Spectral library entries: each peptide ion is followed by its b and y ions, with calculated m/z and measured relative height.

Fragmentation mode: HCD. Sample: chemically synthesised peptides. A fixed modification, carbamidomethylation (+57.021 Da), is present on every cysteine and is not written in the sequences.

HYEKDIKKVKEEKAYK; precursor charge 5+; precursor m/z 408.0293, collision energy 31
147.11	999	y1
191.11	70	y3(2+)
255.16	60	y4(2+)
301.13	699	b2
310.18	480	y2
319.68	130	y5(2+)
337.15	609	b5(2+)
348.19	120	b8(3+)
381.21	480	y3
393.69	50	b6(2+)
417.59	170	y10(3+)
423.92	60	b10(3+)
430.17	230	b3
448.25	330	y7(2+)
455.28	300	y11(3+)
457.74	80	b7(2+)
466.93	130	b11(3+)
493.62	240	y12(3+)
497.78	170	y8(2+)
509.31	60	y4
509.94	90	b12(3+)
521.79	80	b8(2+)
561.83	340	y9(2+)
625.88	250	y10(2+)
638.35	90	y5
673.29	190	b5
767.39	170	y6
994.56	50	y8

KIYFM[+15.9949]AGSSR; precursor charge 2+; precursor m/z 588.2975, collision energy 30
175.12	56	y1
242.19	146	b2
349.18	11	y3
386.18	22	y7(2+)
405.25	79	b3
406.20	101	y4
467.71	56	y8(2+)
477.24	191	y5
524.25	22	y9(2+)
552.32	34	b4
624.28	191	y6
699.35	11	b5
770.39	11	b6
771.35	348	y7
934.41	999	y8
1047.49	281	y9

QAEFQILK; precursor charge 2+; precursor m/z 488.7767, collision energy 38
147.11	999	y1
200.10	70	b2
260.20	879	y2
329.15	50	b3
373.28	310	y3
476.21	150	b4
501.34	170	y4
604.27	20	b5
648.41	220	y5
777.45	110	y6
848.49	50	y7

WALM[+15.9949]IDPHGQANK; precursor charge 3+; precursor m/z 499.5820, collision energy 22
258.12	120	b2
327.67	30	y6(2+)
371.21	20	b3
376.20	999	y7(2+)
490.25	50	y9(2+)
490.74	30	b8(2+)
517.27	50	y5
518.24	40	b4
563.77	80	y10(2+)
620.31	320	y11(2+)
655.83	200	y12(2+)
746.35	260	b6
751.38	30	y7

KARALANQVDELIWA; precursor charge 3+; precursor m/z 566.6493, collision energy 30
276.13	709	y2
389.22	20	y3
427.25	80	b8(2+)
476.79	90	b9(2+)
534.30	240	b10(2+)
540.36	40	b5
598.82	739	b11(2+)
611.40	30	b6
655.36	999	b12(2+)
711.91	430	b13(2+)
725.44	30	b7
853.50	50	b8
952.57	30	b9
1067.60	10	b10
1196.64	40	b11
1309.72	60	b12

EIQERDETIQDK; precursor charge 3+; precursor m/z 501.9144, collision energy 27
147.11	50	y1
243.13	40	b2
252.14	30	y4(2+)
262.14	90	y2
302.67	30	y5(2+)
390.20	120	y3
502.75	300	y8(2+)
503.28	210	y4
567.28	749	y9(2+)
604.33	180	y5
631.30	999	y10(2+)
687.85	40	y11(2+)
733.37	20	y6
848.40	20	y7

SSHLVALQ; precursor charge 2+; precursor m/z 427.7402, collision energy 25
147.08	999	y1
260.16	150	y2
298.16	10	b6(2+)
312.13	70	b3
331.20	30	y3
340.71	90	y6(2+)
354.71	40	b7(2+)
425.21	190	b4
524.28	240	b5
595.32	909	b6
680.41	90	y6
708.40	589	b7

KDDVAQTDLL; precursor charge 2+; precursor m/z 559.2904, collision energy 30
132.10	410	y1
244.13	60	b2
245.19	280	y2
265.13	10	b5(2+)
329.16	110	b6(2+)
359.16	50	b3
360.21	10	y3
379.69	40	b7(2+)
437.20	60	b8(2+)
458.22	220	b4
461.26	30	y4
529.26	230	b5
589.32	20	y5
657.32	240	b6
660.36	10	y6
758.37	70	b7
873.39	999	b8
986.48	310	b9

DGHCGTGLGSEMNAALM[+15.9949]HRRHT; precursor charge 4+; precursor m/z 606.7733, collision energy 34
120.07	190	y1
129.07	40	y2(2+)
173.06	20	b2
257.12	120	y2
310.11	240	b3
343.12	110	b7(2+)
353.70	40	y5(2+)
399.66	40	b8(2+)
413.23	70	y3
427.21	20	y6(2+)
428.17	50	b9(2+)
470.15	150	b4
471.69	30	b10(2+)
483.76	120	y7(2+)
519.27	380	y8(2+)
527.17	60	b5
536.21	20	b11(2+)
554.79	519	y9(2+)
611.81	999	y10(2+)
628.21	150	b6
677.33	829	y11(2+)
685.24	839	b7
706.39	30	y5
741.86	320	y12(2+)
785.37	190	y13(2+)
798.32	250	b8
813.88	490	y14(2+)
855.34	200	b9
942.37	60	b10
1071.42	60	b11

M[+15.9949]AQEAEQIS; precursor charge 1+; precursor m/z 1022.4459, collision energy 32
219.08	340	b2
347.14	999	b3
476.18	819	b4
547.22	549	b5
676.26	629	b6
804.32	480	b7
917.40	210	b8

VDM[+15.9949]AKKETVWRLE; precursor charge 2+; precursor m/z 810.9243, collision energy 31
148.06	250	y1
215.10	62	b2
362.14	375	b3
417.25	125	y3
433.18	187	b4
561.27	62	b5
594.84	125	y9(2+)
603.32	250	y4
630.36	187	y10(2+)
680.86	312	b11(2+)
689.37	125	b6
702.39	125	y5
703.88	937	y11(2+)
737.40	187	b12(2+)
761.39	375	y12(2+)
803.44	437	y6
818.41	62	b7
932.48	687	y7
1060.58	999	y8
1188.67	250	y9
1259.71	187	y10

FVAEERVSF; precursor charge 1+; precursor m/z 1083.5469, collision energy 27
247.14	50	b2
318.18	90	b3
447.22	90	b4
508.29	360	y4
637.33	999	y5
732.37	539	b6
831.44	150	b7
837.41	70	y7
918.47	240	b8
936.48	869	y8

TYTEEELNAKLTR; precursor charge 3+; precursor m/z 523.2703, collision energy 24
265.12	130	b2
366.17	20	b3
389.25	20	y3
408.26	20	y7(2+)
472.78	20	y8(2+)
517.35	10	y4
537.30	80	y9(2+)
601.82	120	y10(2+)
652.35	999	y11(2+)
702.43	20	y6
733.88	50	y12(2+)
815.51	10	y7
1073.59	20	y9

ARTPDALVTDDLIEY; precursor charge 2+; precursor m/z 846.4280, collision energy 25
182.08	151	y1
228.15	57	b2
311.12	622	y2
329.19	57	b3
412.73	75	b8(2+)
424.21	245	y3
463.26	75	b9(2+)
520.77	38	b10(2+)
537.29	19	y4
541.27	113	b5
578.29	773	b11(2+)
612.31	189	b6
634.83	999	b12(2+)
691.37	565	b13(2+)
725.39	320	b7
755.89	547	b14(2+)
824.46	659	b8
868.39	75	y7
925.51	94	b9
967.46	38	y8
1040.54	75	b10
1155.56	358	b11
1268.65	698	b12
1381.73	867	b13
1510.77	57	b14